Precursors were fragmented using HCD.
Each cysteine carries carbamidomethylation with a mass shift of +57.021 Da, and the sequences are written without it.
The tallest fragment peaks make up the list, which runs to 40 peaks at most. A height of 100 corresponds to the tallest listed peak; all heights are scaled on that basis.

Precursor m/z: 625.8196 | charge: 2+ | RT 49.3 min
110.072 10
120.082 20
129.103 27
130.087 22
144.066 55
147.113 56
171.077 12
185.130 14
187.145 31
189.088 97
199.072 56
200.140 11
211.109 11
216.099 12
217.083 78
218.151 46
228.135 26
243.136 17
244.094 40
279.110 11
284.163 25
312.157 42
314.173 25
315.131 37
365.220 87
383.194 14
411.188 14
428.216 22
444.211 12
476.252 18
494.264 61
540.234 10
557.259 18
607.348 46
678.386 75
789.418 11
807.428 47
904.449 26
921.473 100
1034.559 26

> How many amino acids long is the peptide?
The peptide is 11 residues long.

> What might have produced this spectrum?
N[+0.9840]TLNEALEFAK, firm, 99%

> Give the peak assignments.
120.082 → F immonium
129.103 → y1-H2O+
130.087 → y1-NH3+
147.113 → y1+
185.130 → AL internal
189.088 → a2+
199.072 → b2-H2O+
200.140 → y2-H2O+
216.099 → NE-CO internal
217.083 → b2+
218.151 → y2+
228.135 → LN internal
243.136 → LE internal
244.094 → NE internal
312.157 → b3-H2O+
314.173 → EAL internal
315.131 → NEA internal
365.220 → y3+
428.216 → LNEA internal
444.211 → b4+
476.252 → y4-H2O+
494.264 → y4+
607.348 → y5+
678.386 → y6+
789.418 → y7-H2O+
807.428 → y7+
904.449 → y8-NH3+
921.473 → y8+
1034.559 → y9+

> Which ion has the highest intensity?
The identity of the m/z 921.473 peak is y8+: the last 8 residues (NEALEFAK), charge 1+.

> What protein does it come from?
Carbamoyl-phosphate synthase [ammonia], mitochondrial (CPS1, P31327), residues 1110 to 1120.